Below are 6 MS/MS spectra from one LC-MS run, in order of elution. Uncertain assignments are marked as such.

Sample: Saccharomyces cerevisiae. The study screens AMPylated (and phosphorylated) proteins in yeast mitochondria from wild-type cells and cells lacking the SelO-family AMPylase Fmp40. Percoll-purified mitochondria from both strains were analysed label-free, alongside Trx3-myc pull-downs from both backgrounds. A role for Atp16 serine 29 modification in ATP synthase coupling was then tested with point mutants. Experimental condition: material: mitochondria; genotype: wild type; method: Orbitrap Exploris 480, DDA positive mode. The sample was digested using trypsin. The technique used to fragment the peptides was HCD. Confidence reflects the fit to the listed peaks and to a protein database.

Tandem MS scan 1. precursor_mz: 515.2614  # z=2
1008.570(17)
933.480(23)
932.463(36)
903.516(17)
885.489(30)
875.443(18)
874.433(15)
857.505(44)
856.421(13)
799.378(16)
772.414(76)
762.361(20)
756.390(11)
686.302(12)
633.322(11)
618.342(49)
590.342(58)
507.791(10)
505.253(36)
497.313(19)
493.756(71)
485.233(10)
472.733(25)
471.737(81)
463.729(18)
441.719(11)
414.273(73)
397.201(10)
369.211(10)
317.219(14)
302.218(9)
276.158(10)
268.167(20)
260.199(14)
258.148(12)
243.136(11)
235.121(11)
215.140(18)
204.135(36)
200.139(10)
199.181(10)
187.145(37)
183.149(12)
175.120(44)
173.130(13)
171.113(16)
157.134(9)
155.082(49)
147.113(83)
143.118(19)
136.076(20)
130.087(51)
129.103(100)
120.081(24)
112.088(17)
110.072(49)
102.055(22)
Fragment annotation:
y(1) +K 147.113
y(2) +E 276.158
y(5) +IDE 633.322
y(6) +E 762.361
y(7) +I 875.443
y(8) +G 932.463
b(2) +PG 155.082
b(3) +I 268.167
y(1)-H2O 129.103
y(1)-NH3 130.087
y(2)-H2O 258.148
Imm-E 102.055
Rank 1: PGIEIDEEK (very strong)

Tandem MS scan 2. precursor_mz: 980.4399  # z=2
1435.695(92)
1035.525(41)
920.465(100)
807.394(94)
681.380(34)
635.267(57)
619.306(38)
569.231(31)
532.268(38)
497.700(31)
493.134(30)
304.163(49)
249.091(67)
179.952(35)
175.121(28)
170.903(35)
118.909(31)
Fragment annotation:
y(1) +R 175.121
y(2) +E 304.163
y(4) +VE 532.268
y(5) +S 619.306
y(7) +ST 807.394
y(8) +I 920.465
b(2) +M(+15.99)T 249.091
Rank 1: M(+15.99)TFEGNTQDISTSVEER (strong)

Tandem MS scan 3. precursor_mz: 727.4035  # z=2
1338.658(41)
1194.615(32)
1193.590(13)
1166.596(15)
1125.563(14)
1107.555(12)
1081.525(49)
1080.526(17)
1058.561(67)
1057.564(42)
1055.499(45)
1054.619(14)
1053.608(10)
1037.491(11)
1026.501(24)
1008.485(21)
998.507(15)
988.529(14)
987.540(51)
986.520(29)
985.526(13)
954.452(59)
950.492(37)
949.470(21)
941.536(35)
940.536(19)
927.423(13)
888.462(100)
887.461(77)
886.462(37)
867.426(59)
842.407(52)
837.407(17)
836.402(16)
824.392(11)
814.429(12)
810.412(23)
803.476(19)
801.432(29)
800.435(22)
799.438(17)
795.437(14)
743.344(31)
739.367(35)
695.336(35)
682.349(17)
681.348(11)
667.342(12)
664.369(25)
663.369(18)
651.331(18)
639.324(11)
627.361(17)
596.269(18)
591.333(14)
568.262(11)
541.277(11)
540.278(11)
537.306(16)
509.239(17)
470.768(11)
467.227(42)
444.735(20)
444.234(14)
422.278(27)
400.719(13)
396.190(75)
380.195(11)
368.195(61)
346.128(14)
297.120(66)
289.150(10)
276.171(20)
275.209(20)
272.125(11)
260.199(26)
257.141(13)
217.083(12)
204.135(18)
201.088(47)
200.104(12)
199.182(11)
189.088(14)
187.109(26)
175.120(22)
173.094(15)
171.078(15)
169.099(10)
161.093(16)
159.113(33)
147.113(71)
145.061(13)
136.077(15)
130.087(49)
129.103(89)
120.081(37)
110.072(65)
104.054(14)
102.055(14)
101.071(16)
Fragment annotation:
y(1) +K 147.113
y(2) +I 260.199
y(7) 803.476
y(8) +H 940.536
y(8)++ 470.768
y(9) +L 1053.608
y(10)++ +Q 591.333
b(2) +AE 201.088
b(3) +A 272.125
b(8) 836.402
b(9) +I 949.470
b(10) +M 1080.526
b(11) +L 1193.590
y(1)-H2O 129.103
y(1)-NH3 130.087
a(2) 173.094
Imm-Q 101.071
Imm-E 102.055
Imm-M 104.054
Imm-H 110.072
b(8) M+1 837.407
y(8) M+1 941.536
y(9) M+1 1054.619
b(10) M+1 1081.525
Rank 1: AEAQLHGEIMLIK with an M+1 precursor (very strong)

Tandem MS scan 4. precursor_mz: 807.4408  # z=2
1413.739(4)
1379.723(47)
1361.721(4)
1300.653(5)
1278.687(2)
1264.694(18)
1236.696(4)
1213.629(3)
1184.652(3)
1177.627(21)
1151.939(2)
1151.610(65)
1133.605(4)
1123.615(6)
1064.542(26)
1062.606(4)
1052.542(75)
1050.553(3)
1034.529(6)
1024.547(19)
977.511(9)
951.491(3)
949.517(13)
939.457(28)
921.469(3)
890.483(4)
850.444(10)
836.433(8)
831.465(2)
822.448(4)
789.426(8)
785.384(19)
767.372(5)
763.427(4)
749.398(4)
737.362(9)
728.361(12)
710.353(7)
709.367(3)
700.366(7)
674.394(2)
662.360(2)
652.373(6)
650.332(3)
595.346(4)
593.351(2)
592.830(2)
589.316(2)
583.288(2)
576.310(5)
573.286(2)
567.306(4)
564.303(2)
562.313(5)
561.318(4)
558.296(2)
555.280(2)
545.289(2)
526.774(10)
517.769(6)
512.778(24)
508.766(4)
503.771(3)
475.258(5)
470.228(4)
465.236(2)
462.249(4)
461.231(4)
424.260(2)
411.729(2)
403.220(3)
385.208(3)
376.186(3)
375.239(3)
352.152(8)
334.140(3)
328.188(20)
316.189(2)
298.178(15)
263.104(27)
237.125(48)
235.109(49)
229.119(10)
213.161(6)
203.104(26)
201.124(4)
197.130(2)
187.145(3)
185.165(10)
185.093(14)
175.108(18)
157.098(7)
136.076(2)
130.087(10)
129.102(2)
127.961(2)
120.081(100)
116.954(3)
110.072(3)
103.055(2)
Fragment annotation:
y(5) 589.316
y(7) +SI 789.426
y(8) +T 890.483
y(9) +S 977.511
y(10) +S 1064.542
b(11) 1024.547
Rank 1: ILPPAGSSTSISRGNR with an M+1 precursor (very weak)

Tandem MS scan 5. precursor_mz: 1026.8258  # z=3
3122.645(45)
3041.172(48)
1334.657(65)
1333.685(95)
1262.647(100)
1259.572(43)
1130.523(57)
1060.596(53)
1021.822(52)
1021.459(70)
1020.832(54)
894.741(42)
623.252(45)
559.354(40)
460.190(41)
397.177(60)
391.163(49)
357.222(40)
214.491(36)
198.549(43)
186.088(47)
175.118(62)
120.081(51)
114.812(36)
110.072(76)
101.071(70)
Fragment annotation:
y(1) +R 175.118
y(9) 1060.596
y(11) +SD 1262.647
y(12) +A 1333.685
y(19)++ 1130.523
b(2) +QG 186.088
b(4)-NH3 397.177
a(1) 101.071
Imm-H 110.072
Imm-F 120.081
Rank 1: QGLDFASVHDSYWTHASDIDTMNVVLR with an M+1 precursor (weak)

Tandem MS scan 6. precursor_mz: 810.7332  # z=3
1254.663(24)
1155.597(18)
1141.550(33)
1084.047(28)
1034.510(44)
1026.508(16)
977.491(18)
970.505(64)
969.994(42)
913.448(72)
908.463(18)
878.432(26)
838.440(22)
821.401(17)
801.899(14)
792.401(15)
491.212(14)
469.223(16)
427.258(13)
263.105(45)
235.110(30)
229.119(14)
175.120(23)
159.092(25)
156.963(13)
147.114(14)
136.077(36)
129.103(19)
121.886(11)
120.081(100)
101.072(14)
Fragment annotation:
y(1) +R 175.120
y(3) +YM 469.223
y(6) +QLQ 838.440
y(14)++ 913.448
y(15)++ +I 969.994
y(16)++ +E 1034.510
y(17)++ +V 1084.047
y(18)++ +D 1141.550
b(2) +FD 263.105
b(4) +VE 491.212
y(6)-NH3 821.401
a(2) 235.110
int. VE 229.119
Imm-Q 101.072
Imm-F 120.081
Imm-Y 136.077
Imm-W 159.092
y(15)++ M+1 970.505
Rank 1: FDVEIANRFPTWDQLQYMR with an M+1 precursor (strong)